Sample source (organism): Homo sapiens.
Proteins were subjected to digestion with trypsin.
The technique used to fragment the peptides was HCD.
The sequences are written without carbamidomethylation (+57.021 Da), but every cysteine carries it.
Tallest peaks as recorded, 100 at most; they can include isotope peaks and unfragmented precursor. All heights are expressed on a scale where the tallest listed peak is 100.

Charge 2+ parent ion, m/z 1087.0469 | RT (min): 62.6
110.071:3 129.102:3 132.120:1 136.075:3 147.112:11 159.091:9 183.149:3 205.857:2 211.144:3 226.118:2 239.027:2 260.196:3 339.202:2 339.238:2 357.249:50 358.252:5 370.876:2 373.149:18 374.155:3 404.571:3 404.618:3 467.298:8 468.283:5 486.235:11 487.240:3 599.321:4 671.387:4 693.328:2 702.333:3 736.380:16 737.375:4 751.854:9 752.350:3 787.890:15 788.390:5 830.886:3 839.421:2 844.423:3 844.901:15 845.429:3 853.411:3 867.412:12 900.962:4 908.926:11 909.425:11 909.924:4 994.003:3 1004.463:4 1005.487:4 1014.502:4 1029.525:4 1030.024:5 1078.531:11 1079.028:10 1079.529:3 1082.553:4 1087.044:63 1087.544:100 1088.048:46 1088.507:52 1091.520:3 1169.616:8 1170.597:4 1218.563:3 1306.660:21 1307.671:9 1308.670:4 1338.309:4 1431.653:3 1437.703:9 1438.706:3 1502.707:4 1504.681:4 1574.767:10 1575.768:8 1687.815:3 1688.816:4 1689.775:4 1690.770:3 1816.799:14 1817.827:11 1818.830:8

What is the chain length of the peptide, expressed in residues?
It has 18 residues.

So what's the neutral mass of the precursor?
That works out to 2172.079 Da: (m/z − 1.00728) × 2.

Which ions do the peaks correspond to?
m/z 147.112: y(1)+
m/z 260.196: y(2)+
m/z 357.249: y(3)+
m/z 671.387: y(5)+
m/z 1169.616: y(10)+
m/z 1306.660: y(11)+
m/z 1437.703: y(12)+
m/z 1574.767: y(13)+
m/z 787.890: y(13)++
m/z 844.423: y(14)++
m/z 900.962: y(15)++
m/z 994.003: y(16)++
m/z 1029.525: y(17)++
m/z 373.149: b(3)+
m/z 486.235: b(4)+
m/z 599.321: b(5)+
m/z 736.380: b(6)+
m/z 867.412: b(7)+
m/z 1004.463: b(8)+
m/z 1091.520: b(9)+
m/z 1431.653: b(12)+
m/z 1502.707: b(13)+
m/z 751.854: b(13)++
m/z 844.901: b(14)++
m/z 1816.799: b(15)+
m/z 908.926: b(15)++
m/z 129.102: y(1)-H2O+
m/z 339.238: y(3)-H2O+
m/z 467.298: y(4)-H2O+
m/z 468.283: y(4)-NH3+
m/z 1005.487: b(17)-NH3++
m/z 839.421: a(7)+
m/z 1078.531: prec-NH3++
m/z 1087.044: prec++
m/z 183.149: internal PL-CO
m/z 211.144: internal PL
m/z 226.118: internal QP
m/z 339.202: internal QPL
m/z 110.071: imm H
m/z 159.091: imm W
m/z 358.252: y(3)+ iso1
m/z 374.155: b(3)+ iso1
m/z 487.240: b(4)+ iso1
m/z 752.350: b(13)++ iso1
m/z 788.390: y(13)++ iso1
m/z 909.425: b(15)++ iso1
m/z 909.924: b(15)++ iso2
m/z 1030.024: y(17)++ iso1
m/z 1079.028: prec-NH3++ iso1
m/z 1079.529: prec-NH3++ iso2
m/z 1087.544: prec++ iso1
m/z 1088.048: prec++ iso2
m/z 1307.671: y(11)+ iso1
m/z 1308.670: y(11)+ iso2
m/z 1438.706: y(12)+ iso1
m/z 1575.768: y(13)+ iso1

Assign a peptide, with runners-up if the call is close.
DAWLLHMHSGPWAWQPLK 99%

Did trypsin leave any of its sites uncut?
Zero missed sites.

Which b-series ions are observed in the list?
b3, b4, b5, b6, b7, b8, b9, b12, b13, b14 and b15.

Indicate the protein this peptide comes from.
F-box only protein 42 (FBXO42, Q6P3S6), residues 311 to 328.

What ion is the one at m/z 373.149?
The ion observed at m/z 373.149 is b(3)+. It represents the first 3 residues (DAW), charge 1+.